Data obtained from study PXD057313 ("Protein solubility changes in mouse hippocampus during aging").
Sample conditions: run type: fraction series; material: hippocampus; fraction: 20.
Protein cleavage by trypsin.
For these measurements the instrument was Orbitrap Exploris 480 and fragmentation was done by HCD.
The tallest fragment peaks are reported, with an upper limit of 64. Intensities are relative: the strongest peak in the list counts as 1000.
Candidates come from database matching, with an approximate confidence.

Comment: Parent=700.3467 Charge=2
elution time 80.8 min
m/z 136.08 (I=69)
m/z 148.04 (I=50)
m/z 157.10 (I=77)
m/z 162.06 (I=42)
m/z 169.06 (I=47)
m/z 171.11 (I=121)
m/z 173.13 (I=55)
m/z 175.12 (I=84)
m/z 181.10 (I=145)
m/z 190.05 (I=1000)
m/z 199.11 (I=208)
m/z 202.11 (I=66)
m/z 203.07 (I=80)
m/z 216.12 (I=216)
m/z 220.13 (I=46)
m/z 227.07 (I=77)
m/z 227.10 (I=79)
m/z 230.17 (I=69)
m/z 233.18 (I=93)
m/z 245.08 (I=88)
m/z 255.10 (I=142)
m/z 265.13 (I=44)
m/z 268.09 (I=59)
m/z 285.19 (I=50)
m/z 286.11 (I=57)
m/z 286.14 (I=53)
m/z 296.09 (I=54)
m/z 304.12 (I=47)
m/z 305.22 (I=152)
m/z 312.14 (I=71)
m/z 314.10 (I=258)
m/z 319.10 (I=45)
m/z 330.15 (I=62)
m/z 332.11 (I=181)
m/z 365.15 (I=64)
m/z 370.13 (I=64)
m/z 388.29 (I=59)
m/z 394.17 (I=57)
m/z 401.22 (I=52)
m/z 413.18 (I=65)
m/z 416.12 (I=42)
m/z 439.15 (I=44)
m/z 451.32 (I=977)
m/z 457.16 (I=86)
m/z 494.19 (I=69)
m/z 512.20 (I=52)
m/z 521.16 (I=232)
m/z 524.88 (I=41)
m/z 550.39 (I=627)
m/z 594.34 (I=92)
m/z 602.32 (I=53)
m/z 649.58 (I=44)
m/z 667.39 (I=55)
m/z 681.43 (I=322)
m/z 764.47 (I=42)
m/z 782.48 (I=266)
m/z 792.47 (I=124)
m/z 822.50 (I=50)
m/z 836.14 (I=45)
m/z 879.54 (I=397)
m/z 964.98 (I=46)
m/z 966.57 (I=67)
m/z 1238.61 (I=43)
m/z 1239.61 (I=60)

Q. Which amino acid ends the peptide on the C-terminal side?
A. Lysine, written K.

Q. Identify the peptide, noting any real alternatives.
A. [Acetyl]-M[Oxidation]EDSPTMVK[TMTpro] [firm, 99%]

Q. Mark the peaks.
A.
y1: 451.32
y2: 550.39
y3: 681.43
y4: 782.48
y5: 879.54
y6: 966.57
b1: 190.05
b2: 319.10
b4: 521.16
y4-H2O: 764.47
b2-CH4SO: 255.10
b3-CH4SO: 370.13
b3-H2O: 416.12
b4-CH4SO: 457.16
a1: 162.06
internal-PT-CO: 171.11
internal-PT-H2O: 181.10
internal-PT: 199.11
internal-DS: 203.07
internal-ED-H2O: 227.07
internal-ED: 245.08
internal-SPT: 286.14
internal-PTM-H2O: 312.14
internal-EDS-H2O: 314.10
internal-PTM: 330.15
internal-EDS: 332.11
whole tag: 305.22

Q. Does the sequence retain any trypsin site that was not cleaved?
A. It has none.

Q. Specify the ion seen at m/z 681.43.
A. The ion at m/z 681.43 is y3, corresponding to the last 3 residues (MVK), charge 1+.

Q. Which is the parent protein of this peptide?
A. Urea transporter 1 (Slc14a1, Q8VHL0), residues 1 to 9.

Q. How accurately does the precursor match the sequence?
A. Calculated m/z: 700.3420; error: +6.6 ppm.